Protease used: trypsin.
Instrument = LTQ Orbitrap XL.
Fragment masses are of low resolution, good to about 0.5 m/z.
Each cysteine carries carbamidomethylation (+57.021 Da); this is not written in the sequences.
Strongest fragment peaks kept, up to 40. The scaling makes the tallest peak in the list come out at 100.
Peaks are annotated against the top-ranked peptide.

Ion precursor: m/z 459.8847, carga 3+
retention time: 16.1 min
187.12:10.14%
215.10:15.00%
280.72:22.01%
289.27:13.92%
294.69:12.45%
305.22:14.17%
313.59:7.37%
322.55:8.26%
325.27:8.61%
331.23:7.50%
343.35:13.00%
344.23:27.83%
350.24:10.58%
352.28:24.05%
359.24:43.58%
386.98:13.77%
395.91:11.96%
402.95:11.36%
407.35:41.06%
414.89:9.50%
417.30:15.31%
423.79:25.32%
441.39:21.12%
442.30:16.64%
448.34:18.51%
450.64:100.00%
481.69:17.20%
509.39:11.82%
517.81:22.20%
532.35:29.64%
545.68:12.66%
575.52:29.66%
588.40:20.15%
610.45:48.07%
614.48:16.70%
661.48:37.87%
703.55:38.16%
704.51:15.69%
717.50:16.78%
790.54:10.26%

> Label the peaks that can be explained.
289.27 y2
294.69 b6 2+
331.23 y5 2+
344.23 b4
350.24 b7-H2O 2+
359.24 b7 2+
395.91 y6 2+
414.89 b8-H2O 2+
417.30 y3
423.79 b8 2+
441.39 b5
517.81 y8 2+
532.35 y4
545.68 b10 2+
588.40 b6
661.48 y5
717.50 b7
790.54 y6

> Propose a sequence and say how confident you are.
GKASPFEEDQNR
Probability: 99%

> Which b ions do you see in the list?
b4, b5, b6, b7, b8 and b10.